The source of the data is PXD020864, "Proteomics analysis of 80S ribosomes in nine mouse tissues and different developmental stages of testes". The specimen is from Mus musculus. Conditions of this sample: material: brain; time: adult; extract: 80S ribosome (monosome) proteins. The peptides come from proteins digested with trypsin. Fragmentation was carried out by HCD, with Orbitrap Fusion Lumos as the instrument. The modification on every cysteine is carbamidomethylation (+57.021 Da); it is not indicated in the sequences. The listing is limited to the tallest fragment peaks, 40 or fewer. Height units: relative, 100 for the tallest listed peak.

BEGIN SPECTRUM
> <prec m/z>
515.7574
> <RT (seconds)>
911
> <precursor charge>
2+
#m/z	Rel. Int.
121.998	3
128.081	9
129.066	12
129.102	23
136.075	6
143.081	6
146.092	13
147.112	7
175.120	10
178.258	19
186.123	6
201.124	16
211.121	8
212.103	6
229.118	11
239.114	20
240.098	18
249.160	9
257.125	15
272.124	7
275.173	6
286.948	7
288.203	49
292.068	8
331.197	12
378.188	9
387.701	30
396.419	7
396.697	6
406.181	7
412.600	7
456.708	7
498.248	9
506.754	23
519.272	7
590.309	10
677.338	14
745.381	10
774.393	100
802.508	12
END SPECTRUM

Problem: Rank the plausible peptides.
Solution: QQPSALCAR (secure)

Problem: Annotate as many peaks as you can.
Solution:
- 774.393: y7
- 387.701: y7++
- 506.754: precursor-H2O++
- 239.114: b2-H2O
- 240.098: b2-NH3
- 257.125: b2
- 677.338: y6
- 175.120: y1
- 590.309: y5
- 519.272: y4